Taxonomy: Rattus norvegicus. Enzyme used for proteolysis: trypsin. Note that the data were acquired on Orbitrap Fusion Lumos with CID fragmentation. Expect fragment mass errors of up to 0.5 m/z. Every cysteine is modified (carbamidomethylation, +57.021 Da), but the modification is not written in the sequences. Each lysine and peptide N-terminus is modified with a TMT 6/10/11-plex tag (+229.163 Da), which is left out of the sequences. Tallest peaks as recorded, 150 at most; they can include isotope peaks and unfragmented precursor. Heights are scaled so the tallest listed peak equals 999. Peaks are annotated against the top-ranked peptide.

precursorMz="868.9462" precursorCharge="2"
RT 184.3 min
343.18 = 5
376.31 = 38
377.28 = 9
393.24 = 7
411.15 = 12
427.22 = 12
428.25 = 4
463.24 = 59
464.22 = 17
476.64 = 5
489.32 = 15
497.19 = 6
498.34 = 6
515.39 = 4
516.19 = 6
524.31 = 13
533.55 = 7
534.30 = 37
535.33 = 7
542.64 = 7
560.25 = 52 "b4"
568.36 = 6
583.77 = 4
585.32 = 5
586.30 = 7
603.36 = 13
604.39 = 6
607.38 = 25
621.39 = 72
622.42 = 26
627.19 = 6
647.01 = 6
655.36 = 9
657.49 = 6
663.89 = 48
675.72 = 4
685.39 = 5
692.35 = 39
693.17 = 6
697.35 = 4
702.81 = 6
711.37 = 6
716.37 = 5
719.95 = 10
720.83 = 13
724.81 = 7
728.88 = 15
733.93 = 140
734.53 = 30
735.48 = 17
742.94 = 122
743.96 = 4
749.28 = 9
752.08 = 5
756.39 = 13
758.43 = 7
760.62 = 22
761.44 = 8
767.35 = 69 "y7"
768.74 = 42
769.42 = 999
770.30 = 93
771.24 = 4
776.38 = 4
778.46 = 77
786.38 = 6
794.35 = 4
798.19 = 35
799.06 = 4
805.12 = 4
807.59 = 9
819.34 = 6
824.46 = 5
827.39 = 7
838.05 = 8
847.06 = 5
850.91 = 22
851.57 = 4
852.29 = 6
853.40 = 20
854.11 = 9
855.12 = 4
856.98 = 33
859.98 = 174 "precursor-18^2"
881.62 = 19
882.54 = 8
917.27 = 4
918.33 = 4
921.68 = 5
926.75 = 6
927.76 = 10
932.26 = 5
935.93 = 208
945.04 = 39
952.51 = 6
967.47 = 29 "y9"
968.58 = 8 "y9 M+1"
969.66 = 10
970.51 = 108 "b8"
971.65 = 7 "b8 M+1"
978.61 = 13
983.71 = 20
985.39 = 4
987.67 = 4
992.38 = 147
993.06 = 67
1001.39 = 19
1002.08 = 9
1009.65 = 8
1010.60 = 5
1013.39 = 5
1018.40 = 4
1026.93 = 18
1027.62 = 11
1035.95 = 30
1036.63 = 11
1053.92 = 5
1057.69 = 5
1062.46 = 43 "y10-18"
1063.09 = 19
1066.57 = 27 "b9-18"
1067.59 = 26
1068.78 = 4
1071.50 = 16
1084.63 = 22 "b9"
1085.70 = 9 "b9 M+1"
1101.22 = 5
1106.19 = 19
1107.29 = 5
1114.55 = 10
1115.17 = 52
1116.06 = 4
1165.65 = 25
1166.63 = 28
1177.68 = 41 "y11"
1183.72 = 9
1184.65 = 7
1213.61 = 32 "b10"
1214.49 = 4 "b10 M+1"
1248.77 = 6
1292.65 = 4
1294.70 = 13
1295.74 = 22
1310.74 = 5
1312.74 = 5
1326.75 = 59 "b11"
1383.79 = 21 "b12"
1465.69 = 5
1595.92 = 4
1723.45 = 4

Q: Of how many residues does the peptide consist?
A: 15 amino acid residues.

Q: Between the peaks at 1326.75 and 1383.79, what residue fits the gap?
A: Difference 57.04, in line with glycine (G) (residue mass 57.02).

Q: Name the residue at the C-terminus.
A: Tyrosine, i.e. Y.

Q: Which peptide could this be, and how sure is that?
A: SGDAPLTVNELGTAY
Confidence: 99%

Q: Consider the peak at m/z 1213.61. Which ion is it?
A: The ion b10 gives the peak at m/z 1213.61; it corresponds to the first 10 residues (SGDAPLTVNE), charge 1+.